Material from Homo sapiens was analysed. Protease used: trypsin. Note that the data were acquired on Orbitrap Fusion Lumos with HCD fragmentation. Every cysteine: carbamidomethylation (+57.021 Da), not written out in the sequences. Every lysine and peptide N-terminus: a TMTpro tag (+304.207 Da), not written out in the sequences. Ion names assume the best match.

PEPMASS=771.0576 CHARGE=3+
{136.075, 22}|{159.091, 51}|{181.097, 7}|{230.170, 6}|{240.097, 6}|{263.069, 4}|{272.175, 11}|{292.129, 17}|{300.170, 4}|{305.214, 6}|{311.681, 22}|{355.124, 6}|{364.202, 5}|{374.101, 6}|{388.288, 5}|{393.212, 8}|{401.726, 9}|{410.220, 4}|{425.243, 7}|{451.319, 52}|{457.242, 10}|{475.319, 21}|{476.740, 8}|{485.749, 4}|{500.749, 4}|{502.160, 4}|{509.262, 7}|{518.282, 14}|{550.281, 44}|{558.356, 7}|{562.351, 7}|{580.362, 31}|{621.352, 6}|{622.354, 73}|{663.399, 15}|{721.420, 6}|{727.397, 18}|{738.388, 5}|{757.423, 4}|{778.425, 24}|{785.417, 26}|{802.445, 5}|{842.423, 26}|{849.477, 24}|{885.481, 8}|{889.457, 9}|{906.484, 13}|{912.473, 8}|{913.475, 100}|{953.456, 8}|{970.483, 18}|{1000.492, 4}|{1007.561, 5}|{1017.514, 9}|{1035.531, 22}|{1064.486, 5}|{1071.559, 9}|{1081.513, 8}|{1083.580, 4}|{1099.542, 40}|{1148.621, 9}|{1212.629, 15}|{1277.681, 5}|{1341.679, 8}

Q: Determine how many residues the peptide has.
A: Peptide length = 13 residues.

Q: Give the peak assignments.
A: y1 +K at 451.32; y2 +E at 580.36; y3 +M[+15.9949] at 727.40; y3²⁺ at 364.20; y4 +D at 842.42; y5 +Q at 970.48; y5²⁺ at 485.75; b2 +GL at 475.32; b3 +M[+15.9949] at 622.35; b4 +Y at 785.42; b5 +Q at 913.48; b7 +WI at 1212.63; b8 +E at 1341.68; y2-H2O at 562.35; y3-CH4SO at 663.40; y4-CH4SO at 778.43; y5-CH4SO at 906.48; y5-NH3 at 953.46; y5-H2O²⁺ at 476.74; y6-CH4SO at 1035.53; y6-H2O at 1081.51; b3-CH4SO at 558.36; b4-CH4SO at 721.42; b5-CH4SO at 849.48; b8-CH4SO at 1277.68; a4 at 757.42; a5 at 885.48; int DM[+15.9949] at 263.07; int WI-CO at 272.18; int YQ at 292.13; int WI at 300.17; Y immonium at 136.08; W immonium at 159.09; tag ion at 305.21

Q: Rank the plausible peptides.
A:
#1 GLM[+15.9949]YQWIEQDM[+15.9949]EK (0.99)

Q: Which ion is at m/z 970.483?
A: Peak at m/z 970.483, assigned y5: the last 5 residues (QDMEK), charge 1+.

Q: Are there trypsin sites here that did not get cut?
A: No missed sites.

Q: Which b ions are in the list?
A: b2, b3, b4, b5, b7 and b8.